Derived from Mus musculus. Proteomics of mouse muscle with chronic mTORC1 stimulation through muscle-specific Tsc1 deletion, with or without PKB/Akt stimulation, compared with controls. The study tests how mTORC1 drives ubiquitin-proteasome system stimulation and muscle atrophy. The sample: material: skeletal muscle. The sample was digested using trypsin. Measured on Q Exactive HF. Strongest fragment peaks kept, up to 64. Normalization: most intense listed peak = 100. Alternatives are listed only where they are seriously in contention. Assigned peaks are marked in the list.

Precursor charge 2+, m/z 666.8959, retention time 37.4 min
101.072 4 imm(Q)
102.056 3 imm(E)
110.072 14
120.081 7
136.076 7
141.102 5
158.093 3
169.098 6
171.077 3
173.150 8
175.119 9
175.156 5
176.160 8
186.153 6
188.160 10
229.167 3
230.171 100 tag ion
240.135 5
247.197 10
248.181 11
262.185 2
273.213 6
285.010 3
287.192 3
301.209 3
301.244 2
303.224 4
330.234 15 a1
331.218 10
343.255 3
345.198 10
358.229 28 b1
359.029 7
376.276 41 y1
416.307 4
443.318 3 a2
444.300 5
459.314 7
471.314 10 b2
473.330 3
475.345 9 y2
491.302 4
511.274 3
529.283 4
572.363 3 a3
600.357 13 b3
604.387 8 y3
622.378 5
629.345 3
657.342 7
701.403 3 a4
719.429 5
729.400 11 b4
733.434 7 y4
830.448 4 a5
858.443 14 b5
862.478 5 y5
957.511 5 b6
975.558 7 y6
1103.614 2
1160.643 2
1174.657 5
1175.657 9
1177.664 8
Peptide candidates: {"[+229.1629]-QLEEEVK[+229.1629]": "99%"}
PTMs: a TMT 6/10/11-plex tag on the N-terminus and a TMT 6/10/11-plex tag on K7
Bond coverage: 6 of 6
Observed mass: 1331.777 Da
Order not fixed by the main ion series: none